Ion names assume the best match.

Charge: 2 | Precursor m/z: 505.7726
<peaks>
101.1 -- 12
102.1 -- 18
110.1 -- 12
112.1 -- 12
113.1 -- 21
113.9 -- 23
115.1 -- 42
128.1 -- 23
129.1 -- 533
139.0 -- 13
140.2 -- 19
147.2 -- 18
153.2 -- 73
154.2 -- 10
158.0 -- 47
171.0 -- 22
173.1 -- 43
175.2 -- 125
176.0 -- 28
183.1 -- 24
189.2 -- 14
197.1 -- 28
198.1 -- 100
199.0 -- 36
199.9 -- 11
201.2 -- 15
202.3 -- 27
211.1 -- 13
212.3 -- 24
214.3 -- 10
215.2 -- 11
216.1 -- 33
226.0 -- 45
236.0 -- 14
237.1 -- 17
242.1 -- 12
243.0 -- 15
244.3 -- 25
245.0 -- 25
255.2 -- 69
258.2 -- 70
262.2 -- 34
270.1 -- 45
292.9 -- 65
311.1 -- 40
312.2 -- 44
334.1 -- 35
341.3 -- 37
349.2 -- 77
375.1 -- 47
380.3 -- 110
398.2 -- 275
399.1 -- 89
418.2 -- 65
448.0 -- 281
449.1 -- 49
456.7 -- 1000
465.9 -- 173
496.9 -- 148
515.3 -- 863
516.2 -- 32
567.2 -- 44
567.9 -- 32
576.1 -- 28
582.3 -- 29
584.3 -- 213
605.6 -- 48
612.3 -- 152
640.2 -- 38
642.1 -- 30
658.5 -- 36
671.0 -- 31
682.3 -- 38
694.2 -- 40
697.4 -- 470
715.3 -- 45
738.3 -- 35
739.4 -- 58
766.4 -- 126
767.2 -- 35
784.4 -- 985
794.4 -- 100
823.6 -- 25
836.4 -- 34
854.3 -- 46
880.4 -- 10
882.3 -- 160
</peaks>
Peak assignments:
y1	175.2
y2-NH3	255.2
b2	258.2
p-H2O²⁺	496.9
b7	739.4
b8	836.4
y8	882.3
Match: QEAKPQGPR
Probability correct: 50%
Measured neutral mass: 1009.531 Da

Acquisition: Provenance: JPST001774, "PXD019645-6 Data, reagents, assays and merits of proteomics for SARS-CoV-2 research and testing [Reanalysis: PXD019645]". Cell line lysates digested to peptides, analysed on an Orbitrap Fusion Lumos; includes stable isotope labelled and PRM assays; these runs are reprocessed search results. Proteolytic enzyme: trypsin. Mass spectrometer: Orbitrap Fusion Lumos. Expect fragment mass errors of up to 0.5 m/z.